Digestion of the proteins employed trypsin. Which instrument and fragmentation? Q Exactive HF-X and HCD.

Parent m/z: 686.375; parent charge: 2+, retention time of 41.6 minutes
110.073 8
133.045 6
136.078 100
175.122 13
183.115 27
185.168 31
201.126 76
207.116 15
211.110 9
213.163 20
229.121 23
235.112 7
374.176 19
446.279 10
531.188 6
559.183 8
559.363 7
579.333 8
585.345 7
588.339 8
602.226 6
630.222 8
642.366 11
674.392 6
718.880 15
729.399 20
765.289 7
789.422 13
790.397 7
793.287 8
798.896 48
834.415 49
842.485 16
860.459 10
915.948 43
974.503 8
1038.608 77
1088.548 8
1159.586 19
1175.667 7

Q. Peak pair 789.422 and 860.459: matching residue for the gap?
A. Here the gap is 71.037, a match for alanine (A) with its residue mass of 71.037.

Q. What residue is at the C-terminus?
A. R (arginine).

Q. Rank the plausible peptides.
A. LVANNADDISLAR (very high)

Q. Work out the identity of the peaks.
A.
ion	m/z
y1	175.122
a2	185.168
b2	213.163
y4	446.279
y5	559.363
y6	674.392
y7	789.422
y8	860.459
y9	974.503
y10	1088.548
y11	1159.586

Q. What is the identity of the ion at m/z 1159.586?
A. m/z: 1159.586 | Ion: y11 | Description: the last 11 residues (ANNADDISLAR), charge 1+

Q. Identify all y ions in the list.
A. y1, y4, y5, y6, y7, y8, y9, y10 and y11.